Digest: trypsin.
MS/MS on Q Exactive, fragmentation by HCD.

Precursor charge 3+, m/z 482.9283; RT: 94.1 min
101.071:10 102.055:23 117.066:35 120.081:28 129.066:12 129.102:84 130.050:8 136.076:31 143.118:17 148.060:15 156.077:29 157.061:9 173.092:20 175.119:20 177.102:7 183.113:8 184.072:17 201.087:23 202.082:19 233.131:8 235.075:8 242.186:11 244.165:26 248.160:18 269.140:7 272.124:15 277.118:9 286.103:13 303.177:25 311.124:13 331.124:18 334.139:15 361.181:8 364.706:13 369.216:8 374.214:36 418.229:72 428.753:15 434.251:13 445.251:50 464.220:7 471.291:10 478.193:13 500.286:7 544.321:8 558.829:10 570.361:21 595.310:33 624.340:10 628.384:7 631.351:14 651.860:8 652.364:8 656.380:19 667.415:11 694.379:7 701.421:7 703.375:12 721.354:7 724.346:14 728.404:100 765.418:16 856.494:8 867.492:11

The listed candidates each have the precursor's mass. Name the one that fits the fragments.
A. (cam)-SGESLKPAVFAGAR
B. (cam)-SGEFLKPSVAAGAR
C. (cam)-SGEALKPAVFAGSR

Answer: B ((cam)-SGEFLKPSVAAGAR). Matched b and y fragment ions: 7 for A, 15 for B and 6 for C.

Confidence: fairly confident, 90%
Fragment annotation: 728.404 y(8), 445.251 y(5), 374.214 y(4), 117.066 a(1), 120.081 F immonium, 303.177 y(3), 102.055 E immonium, 175.119 y(1), 202.082 b(2), 331.124 b(3), 184.072 b(2)-H2O, 428.753 y(9)++, 334.139 int(GEF), 631.351 y(7), 478.193 b(4), 364.706 y(8)++, 558.829 y(11)++, 856.494 y(9), 544.321 y(6), 652.364 y(13)++ M+1, 651.860 y(13)++